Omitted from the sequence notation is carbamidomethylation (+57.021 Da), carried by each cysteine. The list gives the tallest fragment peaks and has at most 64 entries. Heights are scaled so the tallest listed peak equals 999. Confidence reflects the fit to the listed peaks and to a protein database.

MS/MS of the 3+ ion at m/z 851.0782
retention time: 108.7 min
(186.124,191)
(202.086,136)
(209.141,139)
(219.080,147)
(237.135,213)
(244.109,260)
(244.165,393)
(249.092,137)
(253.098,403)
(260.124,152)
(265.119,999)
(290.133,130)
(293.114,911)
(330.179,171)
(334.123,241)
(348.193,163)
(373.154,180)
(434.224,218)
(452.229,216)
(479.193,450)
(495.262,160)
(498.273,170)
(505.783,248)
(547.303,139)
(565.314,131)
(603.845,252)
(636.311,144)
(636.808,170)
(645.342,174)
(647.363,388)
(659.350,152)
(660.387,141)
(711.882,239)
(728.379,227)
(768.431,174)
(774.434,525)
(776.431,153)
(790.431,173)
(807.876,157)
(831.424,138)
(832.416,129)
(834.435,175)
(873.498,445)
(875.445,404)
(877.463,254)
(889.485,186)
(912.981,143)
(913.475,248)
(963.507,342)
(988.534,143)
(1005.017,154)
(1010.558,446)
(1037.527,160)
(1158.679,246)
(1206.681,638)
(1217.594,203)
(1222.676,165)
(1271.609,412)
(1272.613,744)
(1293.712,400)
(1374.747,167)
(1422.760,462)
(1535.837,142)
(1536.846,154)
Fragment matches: VH-CO internal 209.141; SM internal 219.080; VH internal 237.135; M(ox)T internal 249.092; TAS internal 260.124; a2 265.119; b2 293.114; WM(ox) internal 334.123; y4 434.224; b3 479.193; y9^2 505.783; y5 547.303; y11^2 603.845; y12^2 647.363; y6 660.387; y13^2 711.882; y14^2 768.431; y7 774.434; y8 873.498; y16^2 877.463; y17^2 912.981; y17^2 M+1 913.475; y18^2 963.507; y9 1010.558; y11 1206.681; y12 1293.712; y13 1422.760; y14 1535.837; y14 M+1 1536.846
Peptide matches: {"YEWM(ox)TASMIESPVHVNLLGAMR": 0.99}
Modified residues: oxidation on M4; Formula: C112H175N29O33S3; Precursor mass error: +2.3 ppm; Backbone bonds with an ion: 15 of 21; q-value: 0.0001; Organism: Bombyx mori

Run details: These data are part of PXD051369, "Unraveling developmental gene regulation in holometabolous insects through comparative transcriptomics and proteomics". The specimen is from Bombyx mori. Conditions of this sample: material: whole animal; time: egg, freshly laid (white); stage: egg. The peptides come from proteins digested with trypsin. The instrument was Orbitrap Exploris 480, and the fragmentation method was HCD.